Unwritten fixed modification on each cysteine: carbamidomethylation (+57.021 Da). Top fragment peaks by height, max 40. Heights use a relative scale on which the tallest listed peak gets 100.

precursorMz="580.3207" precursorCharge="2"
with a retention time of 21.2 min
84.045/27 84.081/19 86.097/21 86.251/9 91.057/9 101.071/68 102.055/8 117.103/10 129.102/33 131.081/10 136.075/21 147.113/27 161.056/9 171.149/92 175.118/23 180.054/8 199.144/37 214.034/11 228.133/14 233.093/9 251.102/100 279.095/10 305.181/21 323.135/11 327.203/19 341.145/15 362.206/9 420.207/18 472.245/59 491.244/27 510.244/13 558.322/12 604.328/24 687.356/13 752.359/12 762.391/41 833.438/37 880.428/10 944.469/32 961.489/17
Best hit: VVQAGTLADASK (confidence 99%)
Mods: none
Calculated mass: 1158.6245 Da
Precursor mass error: +2.1 ppm
Explained intensity: 67%
Bonds covered: 8 of 11
Species: Aspergillus brasiliensis
Explained peaks:
147.113,y1
305.181,y3
420.207,y4
491.244,y5
604.328,y6
762.391,y8
833.438,y9
961.489,y10
199.144,b2
327.203,b3
129.102,y1-H2O
687.356,y7-H2O
944.469,y10-NH3
472.245,y10-H2O++
171.149,a2
228.133,internal-VQ
84.045,immonium Q-NH3
84.081,immonium K-NH3
86.097,immonium L/I
101.071,immonium Q

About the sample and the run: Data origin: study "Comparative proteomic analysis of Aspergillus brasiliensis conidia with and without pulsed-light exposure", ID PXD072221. In terms of species, the sample is from Aspergillus brasiliensis CBS 101740. Sample conditions: strain: CBS 101740; material: conidia; treatment: pulsed light; dose: 1.24 J/cm2. Protein cleavage by trypsin. The instrument was Q Exactive HF.